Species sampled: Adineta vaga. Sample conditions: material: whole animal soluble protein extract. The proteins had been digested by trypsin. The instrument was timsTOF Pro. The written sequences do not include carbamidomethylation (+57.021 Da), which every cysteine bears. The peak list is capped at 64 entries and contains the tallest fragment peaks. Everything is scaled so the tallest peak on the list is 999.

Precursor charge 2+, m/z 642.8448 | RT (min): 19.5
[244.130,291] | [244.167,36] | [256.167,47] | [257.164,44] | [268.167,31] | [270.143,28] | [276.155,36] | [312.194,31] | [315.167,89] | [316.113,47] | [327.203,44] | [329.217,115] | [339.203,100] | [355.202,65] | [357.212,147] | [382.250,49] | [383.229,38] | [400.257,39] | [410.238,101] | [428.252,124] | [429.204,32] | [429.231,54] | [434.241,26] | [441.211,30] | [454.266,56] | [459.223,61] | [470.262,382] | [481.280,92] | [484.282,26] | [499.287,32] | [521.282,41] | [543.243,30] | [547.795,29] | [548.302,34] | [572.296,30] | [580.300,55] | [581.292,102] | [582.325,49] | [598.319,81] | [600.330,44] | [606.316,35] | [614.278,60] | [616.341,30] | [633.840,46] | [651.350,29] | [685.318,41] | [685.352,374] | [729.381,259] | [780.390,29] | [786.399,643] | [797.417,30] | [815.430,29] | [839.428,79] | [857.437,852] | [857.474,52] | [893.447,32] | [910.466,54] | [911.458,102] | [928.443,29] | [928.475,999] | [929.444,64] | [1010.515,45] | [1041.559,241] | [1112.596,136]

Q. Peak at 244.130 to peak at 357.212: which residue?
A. The difference is 113.082, which corresponds to leucine or isoleucine (L/I), residue mass 113.084.

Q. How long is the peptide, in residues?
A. 13 residues in total.

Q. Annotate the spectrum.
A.
* 244.130 = b3
* 244.167 = y2
* 256.167 = internal AAL
* 327.203 = internal AALA
* 329.217 = a4
* 339.203 = b4-H2O
* 357.212 = b4
* 400.257 = a5
* 410.238 = b5-H2O
* 428.252 = b5
* 470.262 = y4
* 481.280 = b6-H2O
* 499.287 = b6
* 521.282 = y10++
* 547.795 = y11-H2O++
* 548.302 = y11-H2O++ 13C
* 581.292 = y5-NH3
* 582.325 = b7-H2O
* 598.319 = y5
* 600.330 = b7
* 633.840 = precursor-H2O++
* 685.352 = y6
* 786.399 = y7
* 797.417 = b9-H2O
* 815.430 = b9
* 839.428 = y8-H2O
* 857.437 = y8
* 910.466 = y9-H2O
* 928.475 = y9
* 1041.559 = y10
* 1112.596 = y11

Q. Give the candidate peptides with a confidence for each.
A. {"TAALAATSQPEPK": 0.99}